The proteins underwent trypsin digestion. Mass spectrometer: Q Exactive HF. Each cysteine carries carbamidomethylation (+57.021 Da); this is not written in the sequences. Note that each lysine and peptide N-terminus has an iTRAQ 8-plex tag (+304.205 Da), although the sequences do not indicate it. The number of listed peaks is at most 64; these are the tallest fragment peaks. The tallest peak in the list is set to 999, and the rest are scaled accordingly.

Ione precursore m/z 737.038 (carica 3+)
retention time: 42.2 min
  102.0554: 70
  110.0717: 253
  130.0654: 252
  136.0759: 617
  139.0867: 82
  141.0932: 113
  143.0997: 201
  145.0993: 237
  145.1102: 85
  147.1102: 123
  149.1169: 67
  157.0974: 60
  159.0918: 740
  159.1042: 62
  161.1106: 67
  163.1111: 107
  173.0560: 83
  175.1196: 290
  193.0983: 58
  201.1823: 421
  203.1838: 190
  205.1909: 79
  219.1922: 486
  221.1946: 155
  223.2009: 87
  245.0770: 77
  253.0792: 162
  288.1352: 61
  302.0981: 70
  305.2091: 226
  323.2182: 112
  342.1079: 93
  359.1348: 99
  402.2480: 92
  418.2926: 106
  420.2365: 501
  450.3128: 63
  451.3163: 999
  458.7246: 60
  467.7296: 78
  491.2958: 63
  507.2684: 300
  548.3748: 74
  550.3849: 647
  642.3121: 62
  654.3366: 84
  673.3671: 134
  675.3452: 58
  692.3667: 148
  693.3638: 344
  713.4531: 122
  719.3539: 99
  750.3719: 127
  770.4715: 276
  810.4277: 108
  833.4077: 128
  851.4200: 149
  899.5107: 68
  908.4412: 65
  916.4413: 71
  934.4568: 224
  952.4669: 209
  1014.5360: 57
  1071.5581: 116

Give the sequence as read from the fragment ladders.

The precursor's neutral mass is 2208.092 Da, given m/z 737.038 and charge 3+.

y series | from C-terminus | start H2O + H+ (19.018):
y1 451.3163: +432.2985 = K(+304.21)
y2 550.3849: +99.0686 = V
y3 713.4531: +163.0682 = Y
y4 770.4715: +57.0184 = G
y5 899.5107: +129.0392 = E
y6 1014.5360: +115.0253 = D
y7 1071.5581: +57.0221 = G
How far from the last y ion to MH+? 1137.54 = an unread stretch

b ladder, read from the N-terminal end, beginning with a proton (1.007):
b1 420.2365: +419.2292 = a gap consistent with D, after taking off the terminal +304.21
b2 507.2684: +87.0319 = S
b4 750.3719: +243.1035 = maybe D + Q, or E + N, or G + W; order not shown
b5 851.4200: +101.0481 = T
b6 952.4669: +101.0469 = T

Joining the ladders at b 952.4669 and y 1071.5581: 186.08 = W

Together the steps give <gap 419.2292>S<gap 243.1035>TTWGDEGYVK, with each open stretch written as its mass.

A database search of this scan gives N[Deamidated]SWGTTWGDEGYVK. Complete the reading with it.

419.2292: [iTRAQ8plex]-N[Deamidated], 419.232 by calculation
243.1035: WG, 243.101 by calculation
The whole peptide comes to 2208.095 Da, against 2208.092 measured.

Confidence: 99%
Peak assignments: 451.3163 [y1] | 550.3849 [y2] | 713.4531 [y3] | 770.4715 [y4] | 899.5107 [y5] | 1014.5360 [y6] | 1071.5581 [y7] | 420.2365 [b1] | 507.2684 [b2] | 750.3719 [b4] | 851.4200 [b5] | 952.4669 [b6] | 675.3452 [b3-H2O] | 833.4077 [b5-H2O] | 934.4568 [b6-H2O] | 173.0560 [internal GD] | 245.0770 [internal DE] | 288.1352 [internal TW] | 302.0981 [internal GDE] | 359.1348 [internal WGD] | 102.0554 [imm. E] | 136.0759 [imm. Y] | 159.0918 [imm. W] | 305.2091 [intact tag]